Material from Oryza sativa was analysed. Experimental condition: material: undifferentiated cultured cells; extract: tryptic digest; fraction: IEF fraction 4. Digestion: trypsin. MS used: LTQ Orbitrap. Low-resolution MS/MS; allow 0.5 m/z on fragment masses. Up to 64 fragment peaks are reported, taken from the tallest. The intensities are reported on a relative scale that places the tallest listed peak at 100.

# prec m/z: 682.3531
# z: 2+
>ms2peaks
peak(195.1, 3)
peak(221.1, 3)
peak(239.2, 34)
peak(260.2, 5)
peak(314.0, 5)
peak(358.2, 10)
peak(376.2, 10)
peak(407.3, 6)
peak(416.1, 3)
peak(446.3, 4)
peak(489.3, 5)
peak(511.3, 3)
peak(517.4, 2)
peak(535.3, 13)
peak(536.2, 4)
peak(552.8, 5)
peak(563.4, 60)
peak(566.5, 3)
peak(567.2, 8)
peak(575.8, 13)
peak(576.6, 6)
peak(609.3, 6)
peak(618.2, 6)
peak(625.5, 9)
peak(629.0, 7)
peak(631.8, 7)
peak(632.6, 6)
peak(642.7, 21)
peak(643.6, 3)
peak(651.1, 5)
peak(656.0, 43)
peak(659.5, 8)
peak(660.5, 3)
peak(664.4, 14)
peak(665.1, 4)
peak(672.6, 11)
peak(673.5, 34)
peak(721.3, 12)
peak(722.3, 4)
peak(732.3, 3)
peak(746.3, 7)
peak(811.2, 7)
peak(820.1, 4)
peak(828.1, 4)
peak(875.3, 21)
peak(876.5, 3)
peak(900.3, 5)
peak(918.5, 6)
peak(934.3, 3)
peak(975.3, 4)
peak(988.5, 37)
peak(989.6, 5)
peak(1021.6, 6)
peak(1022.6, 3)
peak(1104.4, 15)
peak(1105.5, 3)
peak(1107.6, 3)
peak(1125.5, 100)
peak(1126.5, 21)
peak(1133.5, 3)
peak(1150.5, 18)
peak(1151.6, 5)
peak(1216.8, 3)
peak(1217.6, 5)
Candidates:
* THHLENSVGELK	confident
PTMs: none; Elemental formula: C58H94N18O20; Theoretical neutral mass: 1362.6892 Da; Precursor mass error: +1.8 ppm; Explained intensity: 53%; Backbone bonds with an ion: 10 of 11; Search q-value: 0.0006; Order taken from the database: S7-V8
Annotated peaks: y2 (260.2) | y7 (746.3) | y8 (875.3) | y9 (988.5) | y10 (1125.5) | y10++ (563.4) | y11++ (631.8) | b3 (376.2) | b5 (618.2) | b6 (732.3) | b8 (918.5) | b9 (975.3) | b10 (1104.4) | b11 (1217.6) | b2-H2O (221.1) | b8-H2O (900.3) | b3-H2O or b6-NH3++ (358.2) | prec-H2O++ (673.5) | y8 M+1 (876.5) | y9 M+1 (989.6) | b10 M+1 (1105.5) | y10 M+1 (1126.5)